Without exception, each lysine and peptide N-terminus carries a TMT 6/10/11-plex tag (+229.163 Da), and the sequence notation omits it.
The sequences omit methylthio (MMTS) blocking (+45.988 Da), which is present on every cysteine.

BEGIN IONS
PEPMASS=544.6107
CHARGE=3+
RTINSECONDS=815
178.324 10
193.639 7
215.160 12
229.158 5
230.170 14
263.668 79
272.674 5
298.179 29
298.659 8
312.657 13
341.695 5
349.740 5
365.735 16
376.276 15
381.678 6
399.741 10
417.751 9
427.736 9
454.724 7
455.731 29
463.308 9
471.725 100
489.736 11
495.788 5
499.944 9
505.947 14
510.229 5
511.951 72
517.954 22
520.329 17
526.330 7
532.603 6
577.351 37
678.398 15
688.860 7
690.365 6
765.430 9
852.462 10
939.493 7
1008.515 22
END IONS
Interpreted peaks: y1 376.276, y2 463.308, y3 520.329, y4 577.351, y5 678.398, y6 765.430, y7 852.462, y8 939.493, b1^2 193.639, b2^2 229.158, b3^2 272.674, b3-H2O 526.330, b3-H2O^2 263.668, b5-H2O^2 381.678, intact tag 230.170
Call: RASCSSSTGGSK
Match confidence: probable
Alternatives: n/a
PTMs: only the fixed ones; Formula: C58[13C]8H116N18[15N]2O23S2; Calculated mass: 1630.8173 Da; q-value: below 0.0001

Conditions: The biological material was derived from Mus musculus. Conditions of this sample: strain: C57BL/6J; material: quadriceps muscle; extract: TiO2 phosphopeptide enrichment (acetyl-lysine flow-through); sex: male; mixed groups: young, aged, aged + Corylin, pooled reference. Protease: trypsin. Tandem mass spectra were obtained on Orbitrap Fusion Lumos.